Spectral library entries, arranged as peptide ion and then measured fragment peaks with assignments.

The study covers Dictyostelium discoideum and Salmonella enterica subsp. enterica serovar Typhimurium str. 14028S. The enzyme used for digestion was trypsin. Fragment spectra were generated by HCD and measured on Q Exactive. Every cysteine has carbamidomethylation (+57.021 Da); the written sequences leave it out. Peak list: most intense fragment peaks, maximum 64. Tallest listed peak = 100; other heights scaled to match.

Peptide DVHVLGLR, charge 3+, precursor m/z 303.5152
  110.071	48.0 "H immonium"
  111.044	9.5
  111.117	8.4
  113.060	4.1
  114.565	4.7
  116.070	4.3
  119.049	84.7
  123.117	42.6
  127.086	4.2
  129.054	15.7
  131.059	6.7
  142.086	3.9
  143.094	65.8
  143.117	12.3
  144.102	10.1
  145.049	7.4
  147.064	5.8
  149.069	5.0
  156.101	5.4
  158.091	11.4 "y1-NH3+"
  165.076	8.2
  166.061	5.4
  168.138	6.0
  171.112	5.1
  175.118	46.9 "y1+"
  184.132	7.7
  185.122	5.4
  187.107	18.5 "a2+"
  190.124	4.9
  202.107	43.9
  209.139	15.9
  214.143	11.1
  216.122	12.5
  218.143	14.7
  220.107	5.0
  227.137	9.0
  237.134	19.5
  238.652	4.0
  243.146	13.3
  245.148	13.0
  264.666	4.7
  267.111	5.0
  268.661	7.6
  271.174	3.8 "y2-NH3+"
  286.163	6.1
  288.201	19.4 "y2+"
  289.129	5.3
  292.139	15.0
  310.185	9.8
  317.123	26.0
  328.196	6.7 "y3-NH3+"
  334.150	11.6 "b3-H2O+"
  336.202	3.8 "int VHV"
  344.206	9.6
  345.223	100.0 "y3+"
  346.186	4.1
  347.720	16.9 "y6++"
  352.160	44.1 "b3+"
  391.207	14.9
  416.188	4.0
  416.230	4.9
  451.225	6.4 "b4+"
  458.307	22.6 "y4+"
  557.375	21.1 "y5+"
Match probability: 0.99

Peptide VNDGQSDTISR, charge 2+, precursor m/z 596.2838
  101.071	2.4 "Q immonium"
  108.718	2.8
  110.071	3.1
  117.102	4.6
  127.087	3.8
  129.102	8.1
  136.076	4.0
  139.074	2.4
  143.228	2.7
  169.097	20.0
  175.119	20.4 "y1+"
  178.052	12.3
  184.072	3.7
  186.123	14.6 "a2+"
  193.098	2.8
  197.091	19.9 "b2-NH3+"
  200.140	3.2
  202.082	4.1 "int ND-CO"
  210.024	17.6
  212.065	3.0
  214.118	38.5 "b2+"
  223.064	3.4
  224.005	3.7
  230.077	18.3 "int ND"
  262.150	29.7 "y2+"
  283.103	2.9
  285.007	3.0
  286.009	5.3
  287.005	3.1
  287.097	4.9 "int NDG"
  299.060	10.8
  300.061	11.9
  301.113	2.4 "int DGQ"
  302.059	2.8
  304.120	2.9
  312.117	4.3 "b3-NH3+"
  323.135	3.7
  329.144	13.0 "b3+"
  341.144	2.9
  355.067	9.1
  356.069	22.4
  357.066	17.8
  358.067	18.9
  369.139	4.0 "b4-NH3+"
  375.232	10.0 "y3+"
  394.696	3.9 "y7-H2O++"
  476.281	37.7 "y4+"
  512.207	2.6
  538.235	3.5 "y10-NH3++"
  591.309	27.5 "y5+"
  678.340	100.0 "y6+"
  789.371	4.1 "y7-NH3+"
  806.398	22.8 "y7+"
  846.383	11.5
  863.271	3.7
  863.420	73.0 "y8+"
  961.423	9.4 "y9-NH3+"
  978.445	90.0 "y9+"
  989.437	2.7
  1058.422	2.9
  1075.460	3.7 "y10-NH3+"
  1092.493	25.6 "y10+"
  1093.475	13.2
  1103.449	17.1
Match probability: 0.99

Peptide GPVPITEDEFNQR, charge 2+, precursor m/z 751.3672
  101.071	9.6 "Q immonium"
  107.049	5.8
  109.012	4.3
  110.071	6.0
  120.080	28.2 "F immonium"
  127.086	42.8 "a2+"
  129.102	30.0
  130.086	5.8
  133.101	5.1
  136.075	9.2
  143.118	5.8
  147.112	27.8
  155.081	93.4 "b2+"
  169.133	7.1 "int PV-CO"
  173.128	5.9
  175.119	9.5 "y1+"
  183.148	68.8 "int PI-CO"
  185.164	5.6
  197.128	6.0 "int PV"
  201.123	10.3
  204.133	6.5
  210.023	6.1
  211.143	28.3 "int PI"
  215.140	5.9 "int IT"
  216.097	5.8
  223.688	6.5
  226.081	7.0
  226.117	5.6
  226.153	15.7 "a3+"
  254.149	10.2 "b3+"
  259.179	6.1
  283.102	20.9
  286.163	4.3
  301.186	21.6
  312.190	5.0 "int PIT"
  315.124	4.8
  326.173	4.9
  352.123	8.6
  370.134	6.4
  382.738	4.5
  423.164	6.2
  491.420	4.7
  495.205	5.5
  521.628	5.8
  524.210	18.6
  564.284	10.2 "y4+"
  578.293	4.9
  599.307	23.3
  615.788	20.1 "y10-H2O++"
  624.796	44.5 "y10++"
  633.316	5.3
  671.268	8.1
  693.323	22.6 "y5+"
  700.353	20.4
  729.388	5.4
  733.365	9.9
  808.353	18.4 "y6+"
  937.389	7.7 "y7+"
  1038.444	83.4 "y8+"
  1061.544	5.4
  1151.518	18.9 "y9+"
  1248.580	100.0 "y10+"
  1411.369	6.4
  1494.900	6.0
Match probability: 0.99